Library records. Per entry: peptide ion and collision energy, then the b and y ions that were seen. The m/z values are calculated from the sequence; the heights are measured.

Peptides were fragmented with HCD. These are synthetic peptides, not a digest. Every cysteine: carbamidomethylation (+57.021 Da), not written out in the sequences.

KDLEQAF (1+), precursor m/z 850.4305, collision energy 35
166.086 430 y1
237.123 180 y2
244.129 999 b2
357.213 669 b3
365.182 130 y3
486.256 569 b4
494.225 40 y4
607.309 50 y5
614.314 440 b5
685.352 559 b6

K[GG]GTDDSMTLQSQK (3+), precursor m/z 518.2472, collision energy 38
147.113 350 y1
275.171 180 y2
300.167 150 b2
302.177 40 y5(2+)
352.701 10 y6(2+)
359.654 30 b6(2+)
362.203 819 y3
401.214 110 b3
475.698 30 b8(2+)
490.262 589 y4
516.241 160 b4
603.346 629 y5
704.394 999 y6
718.300 749 b6
835.434 90 y7
849.341 190 b7
950.388 70 b8

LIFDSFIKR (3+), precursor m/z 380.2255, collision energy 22
175.119 20 y1
227.175 70 b2
303.214 20 y2
325.703 120 y5(2+)
383.216 70 y6(2+)
416.298 30 y3
456.751 999 y7(2+)
513.293 210 y8(2+)
563.366 30 y4
650.398 90 y5
765.425 70 y6

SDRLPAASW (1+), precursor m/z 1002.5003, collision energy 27
359.167 290 b3
472.251 260 b4
531.256 420 y5
644.340 70 y6
711.378 60 b7
798.410 160 b8
800.441 999 y7

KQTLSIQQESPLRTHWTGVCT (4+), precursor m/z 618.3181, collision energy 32
120.066 999 y1
257.161 140 b2
279.666 40 b5(2+)
280.096 979 y2
336.208 50 b6(2+)
358.208 140 b3
379.165 30 y3
400.237 100 b7(2+)
436.186 20 y4
464.267 40 b8(2+)
471.293 220 b4
528.788 40 b9(2+)
537.234 60 y5
558.325 999 b5
572.304 30 b10(2+)
638.316 100 y16(3+)
645.346 70 b16(3+)
664.332 100 y11(2+)
671.409 629 b6
679.029 130 b17(3+)
698.036 689 b18(3+)
707.848 200 y12(2+)
731.059 190 b19(3+)
772.370 180 y13(2+)
784.402 40 b20(3+)
799.467 160 b7
805.947 40 b14(2+)
836.399 230 y14(2+)
874.476 270 b15(2+)
900.428 70 y15(2+)
927.526 40 b8
967.516 30 b16(2+)
1018.040 30 b17(2+)
1046.550 60 b18(2+)
1096.085 40 b19(2+)

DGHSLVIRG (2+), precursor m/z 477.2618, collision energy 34
232.140 40 y2
310.115 300 b3
345.224 90 y3
391.238 380 y7(2+)
397.147 110 b4
419.748 90 y8(2+)
439.746 30 b8(2+)
444.293 190 y4
510.231 30 b5
557.377 340 y5
609.299 40 b6
644.409 999 y6
781.468 20 y7

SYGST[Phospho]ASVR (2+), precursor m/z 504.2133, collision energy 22
175.119 30 y1
251.103 380 b2
274.187 20 y2
308.124 80 b3
361.219 90 y3
379.166 140 y7(2+)
395.156 30 b4
432.257 70 y4
460.697 150 y8(2+)
613.271 30 y5
647.207 10 b6
700.303 70 y6
757.324 999 y7

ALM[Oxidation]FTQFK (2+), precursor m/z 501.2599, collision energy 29
147.113 140 y1
185.128 440 b2
294.181 200 y2
332.164 160 b3
409.199 180 y6(2+)
422.240 110 y3
465.741 170 y7(2+)
523.287 340 y4
670.356 849 y5
817.391 999 y6
930.475 10 y7

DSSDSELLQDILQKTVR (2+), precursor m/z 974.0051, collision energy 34
175.119 375 y1
203.066 166 b2
290.098 146 b3
375.235 250 y3
405.125 187 b4
503.330 229 y4
621.200 187 b6
631.389 354 y5
663.909 125 y11(2+)
734.284 146 b7
744.473 333 y6
847.368 125 b8
857.557 375 y7
972.584 562 y8
1100.642 999 y9
1213.726 958 y10
1326.810 395 y11

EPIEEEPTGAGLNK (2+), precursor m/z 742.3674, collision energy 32
147.113 80 y1
227.103 90 b2
261.156 200 y2
340.187 60 b3
374.240 50 y3
379.214 60 y8(2+)
431.261 260 y4
469.229 40 b4
502.298 80 y5
559.320 210 y6
598.272 50 b5
629.320 40 y12(2+)
660.367 100 y7
677.846 60 y13(2+)
727.314 30 b6
757.420 999 y8
886.463 220 y9
1015.505 240 y10
1110.495 10 b11
1144.548 220 y11
1257.632 70 y12

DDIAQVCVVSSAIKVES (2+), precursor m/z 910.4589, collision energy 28
106.050 60 y1
231.061 130 b2
235.092 110 y2
334.161 80 y3
344.145 999 b3
415.182 659 b4
462.256 769 y4
543.241 559 b5
575.340 190 y5
642.309 569 b6
646.377 180 y6
733.409 260 y7
802.340 120 b7
820.441 579 y8
857.938 170 b16(2+)
919.509 390 y9
1000.477 250 b9
1018.578 130 y10
1178.609 789 y11
1277.677 350 y12
1405.736 180 y13